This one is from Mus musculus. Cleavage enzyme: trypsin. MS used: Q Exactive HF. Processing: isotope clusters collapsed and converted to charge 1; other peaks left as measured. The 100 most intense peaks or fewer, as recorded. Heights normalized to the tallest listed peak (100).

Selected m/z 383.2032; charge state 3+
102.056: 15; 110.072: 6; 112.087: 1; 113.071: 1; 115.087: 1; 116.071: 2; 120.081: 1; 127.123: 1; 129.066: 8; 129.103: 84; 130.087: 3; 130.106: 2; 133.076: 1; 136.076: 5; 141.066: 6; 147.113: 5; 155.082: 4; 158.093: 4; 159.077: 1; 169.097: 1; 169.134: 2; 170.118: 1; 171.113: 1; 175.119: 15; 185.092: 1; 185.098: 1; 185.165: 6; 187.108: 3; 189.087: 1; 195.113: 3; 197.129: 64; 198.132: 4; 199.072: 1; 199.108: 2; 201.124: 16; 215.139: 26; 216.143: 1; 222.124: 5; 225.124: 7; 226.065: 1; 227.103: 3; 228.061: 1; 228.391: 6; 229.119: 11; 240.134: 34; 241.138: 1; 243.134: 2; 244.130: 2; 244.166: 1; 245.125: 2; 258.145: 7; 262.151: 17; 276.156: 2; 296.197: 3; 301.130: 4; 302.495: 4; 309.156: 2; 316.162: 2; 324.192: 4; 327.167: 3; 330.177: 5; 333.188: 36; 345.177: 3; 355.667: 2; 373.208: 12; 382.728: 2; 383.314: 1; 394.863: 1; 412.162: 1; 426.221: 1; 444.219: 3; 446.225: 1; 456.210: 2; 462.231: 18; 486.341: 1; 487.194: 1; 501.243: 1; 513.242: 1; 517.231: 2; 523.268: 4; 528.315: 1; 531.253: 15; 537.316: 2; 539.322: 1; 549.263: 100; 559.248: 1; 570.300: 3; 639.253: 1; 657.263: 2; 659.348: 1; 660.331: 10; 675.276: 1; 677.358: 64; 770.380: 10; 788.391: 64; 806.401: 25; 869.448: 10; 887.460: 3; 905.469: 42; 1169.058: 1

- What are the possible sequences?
  ELVEKSEASR 0.99

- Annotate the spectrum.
  549.26,y5
677.36,y6
788.39,y7-H2O
905.47,y8
333.19,y3
240.13,int(EK-H2O)
215.14,a2
806.40,y7
462.23,y4
262.15,y2
201.12,int(VE-CO)
175.12,y1
531.25,y5-H2O
102.06,a1
229.12,int(VE)
660.33,y6-NH3
225.12,b2-H2O
258.15,int(EK)
141.07,int(AS-H2O)
330.18,y6-H2O 2+
302.50,y8 3+
324.19,b3-H2O
158.09,y1-NH3
345.18,int(EKS)
444.22,y4-H2O
887.46,y8-H2O
327.17,int(EKS-H2O)
245.13,y2-NH3
243.13,b2
316.16,y3-NH3
659.35,y6-H2O
216.14,a2 isotope
241.14,int(EK-H2O) isotope
112.09,imm R-NH3
159.08,int(AS)